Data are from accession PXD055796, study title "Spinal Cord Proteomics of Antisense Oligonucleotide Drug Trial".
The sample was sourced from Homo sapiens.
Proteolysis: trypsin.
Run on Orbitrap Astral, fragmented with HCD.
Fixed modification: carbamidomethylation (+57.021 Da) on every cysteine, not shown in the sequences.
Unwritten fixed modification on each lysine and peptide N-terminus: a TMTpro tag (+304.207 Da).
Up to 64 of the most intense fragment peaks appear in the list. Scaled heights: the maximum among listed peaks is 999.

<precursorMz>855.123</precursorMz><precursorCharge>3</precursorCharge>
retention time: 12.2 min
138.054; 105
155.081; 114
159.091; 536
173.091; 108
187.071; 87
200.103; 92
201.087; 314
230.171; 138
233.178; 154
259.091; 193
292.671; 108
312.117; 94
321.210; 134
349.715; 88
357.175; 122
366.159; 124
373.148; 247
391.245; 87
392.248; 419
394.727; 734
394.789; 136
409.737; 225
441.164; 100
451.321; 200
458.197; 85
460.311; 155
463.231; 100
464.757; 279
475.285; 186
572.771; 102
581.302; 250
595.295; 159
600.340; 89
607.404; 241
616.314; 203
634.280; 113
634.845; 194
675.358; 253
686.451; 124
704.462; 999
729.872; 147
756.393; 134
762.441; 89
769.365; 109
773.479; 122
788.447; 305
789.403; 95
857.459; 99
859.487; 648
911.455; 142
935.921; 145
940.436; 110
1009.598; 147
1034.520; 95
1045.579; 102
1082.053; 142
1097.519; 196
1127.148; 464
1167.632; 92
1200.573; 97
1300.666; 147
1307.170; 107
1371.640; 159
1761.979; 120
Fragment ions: y1 = 451.32, y3 = 607.40, y4 = 704.46, b1 = 392.25, b4 = 675.36, b5 = 788.45, b6 = 859.49, b7 = 1045.58, y4-H2O = 686.45, internal AWD = 373.15, imm(W) = 159.09
Match: SPGELAWDAAEEAEVPGVK [probable, 90%]
Modified residues: only the fixed ones
Molecular formula: C102[13C]14H181N23[15N]4O37
Theoretical neutral mass: 2562.3463 Da
Matched intensity: 33%
Species: Homo sapiens
Measured neutral mass: 2562.347 Da
Order not fixed by the main ion series: P2-E4, D8-V15, G17-V18